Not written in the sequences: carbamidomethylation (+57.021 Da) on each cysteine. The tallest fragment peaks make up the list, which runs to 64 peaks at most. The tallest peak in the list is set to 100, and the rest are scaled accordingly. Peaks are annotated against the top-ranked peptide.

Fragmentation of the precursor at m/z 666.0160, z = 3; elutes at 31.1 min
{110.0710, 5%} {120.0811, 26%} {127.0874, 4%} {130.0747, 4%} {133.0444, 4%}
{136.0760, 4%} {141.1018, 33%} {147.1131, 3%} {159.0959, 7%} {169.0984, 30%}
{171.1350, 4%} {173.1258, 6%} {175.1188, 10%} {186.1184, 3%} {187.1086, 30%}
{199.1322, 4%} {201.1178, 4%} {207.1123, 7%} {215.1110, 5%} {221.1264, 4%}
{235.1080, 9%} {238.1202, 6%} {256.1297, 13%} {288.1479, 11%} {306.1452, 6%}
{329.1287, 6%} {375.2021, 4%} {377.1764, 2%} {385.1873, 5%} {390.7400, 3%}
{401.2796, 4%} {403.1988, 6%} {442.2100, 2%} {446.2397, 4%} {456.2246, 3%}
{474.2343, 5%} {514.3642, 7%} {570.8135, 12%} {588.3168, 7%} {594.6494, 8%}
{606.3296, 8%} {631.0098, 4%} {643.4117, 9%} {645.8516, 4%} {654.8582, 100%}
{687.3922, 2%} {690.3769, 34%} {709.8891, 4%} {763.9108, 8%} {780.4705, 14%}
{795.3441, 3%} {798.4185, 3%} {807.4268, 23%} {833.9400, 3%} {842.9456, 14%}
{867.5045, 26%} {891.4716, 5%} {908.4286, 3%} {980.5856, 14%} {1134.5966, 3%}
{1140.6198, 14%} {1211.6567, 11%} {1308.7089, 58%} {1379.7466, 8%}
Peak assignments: 175.12 -> y1 | 643.41 -> y5 | 780.47 -> y6 | 390.74 -> y6++ | 867.50 -> y7 | 980.59 -> y8 | 1140.62 -> y9 | 570.81 -> y9++ | 1211.66 -> y10 | 606.33 -> y10++ | 1308.71 -> y11 | 654.86 -> y11++ | 1379.75 -> y12 | 690.38 -> y12++ | 763.91 -> y13++ | 807.43 -> y14++ | 842.95 -> y15++ | 891.47 -> y16++ | 594.65 -> y16+++ | 645.85 -> y11-H2O++ | 798.42 -> y14-H2O++ | 833.94 -> y15-H2O++ | 187.11 -> a2 | 141.10 -> int(PA-CO) | 169.10 -> int(PA) | 207.11 -> int(SF-CO) | 235.11 -> int(SF) | 238.12 -> int(PAS-H2O) | 256.13 -> int(PAS) | 306.15 -> int(ASF) | 329.13 -> int(PAC) | 403.20 -> int(PASF) | 442.21 -> int(PACL) | 474.23 -> int(PASFA) | 110.07 -> H immonium | 120.08 -> F immonium | 133.04 -> C(cam) immonium
Peptide matches:
1. DVPASFAPACLSHEIIIR 99%
Modifications: only the fixed ones; Formula: C89H142N24O26S; Calculated mass: 1995.0248 Da; Error: +0.7 ppm; Intensity explained: 83%; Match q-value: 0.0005; Taxon: Homo sapiens; Precursor neutral mass: 1995.026 Da

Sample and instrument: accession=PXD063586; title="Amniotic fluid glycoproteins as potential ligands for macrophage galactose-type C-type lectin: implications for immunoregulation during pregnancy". This sample is of Homo sapiens origin. Experimental condition: material: amniotic fluid. Protein digestion was performed with trypsin. For these measurements the instrument was Orbitrap Exploris 480.